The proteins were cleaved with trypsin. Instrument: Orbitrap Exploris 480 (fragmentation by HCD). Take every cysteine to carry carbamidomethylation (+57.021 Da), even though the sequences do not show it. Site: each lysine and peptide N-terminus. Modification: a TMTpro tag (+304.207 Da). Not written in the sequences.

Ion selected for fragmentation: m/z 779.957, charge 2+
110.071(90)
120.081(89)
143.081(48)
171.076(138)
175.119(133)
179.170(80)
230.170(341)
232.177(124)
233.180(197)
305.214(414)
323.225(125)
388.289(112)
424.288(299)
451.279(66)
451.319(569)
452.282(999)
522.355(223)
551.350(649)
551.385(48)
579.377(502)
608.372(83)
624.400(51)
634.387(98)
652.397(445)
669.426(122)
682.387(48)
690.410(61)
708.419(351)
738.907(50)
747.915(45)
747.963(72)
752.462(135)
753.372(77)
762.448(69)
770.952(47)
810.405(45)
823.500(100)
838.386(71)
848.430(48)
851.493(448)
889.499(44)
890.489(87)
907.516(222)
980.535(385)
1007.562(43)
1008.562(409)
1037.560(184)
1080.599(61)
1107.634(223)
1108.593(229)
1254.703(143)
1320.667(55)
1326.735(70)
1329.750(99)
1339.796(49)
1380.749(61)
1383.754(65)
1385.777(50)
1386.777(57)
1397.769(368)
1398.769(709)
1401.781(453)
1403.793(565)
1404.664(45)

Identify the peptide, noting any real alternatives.
FVTQAEGAK
Match probability: 99%

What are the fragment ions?
immonium F at 120.08, whole tag at 305.21, a1 at 424.29, y1 at 451.32, b1 at 452.28, y2 at 522.36, b2 at 551.35, y3 at 579.38, a3 at 624.40, b3-18 at 634.39, b3 at 652.40, y4-18 at 690.41, y4 at 708.42, b4-18 at 762.45, precursor-18^2 at 770.95, a5 at 823.50, b5 at 851.49, y6-18 at 889.50, y6-17 at 890.49, y6 at 907.52, b6 at 980.54, y7 at 1008.56, b7 at 1037.56, a8 at 1080.60, y8 at 1107.63, b8 at 1108.59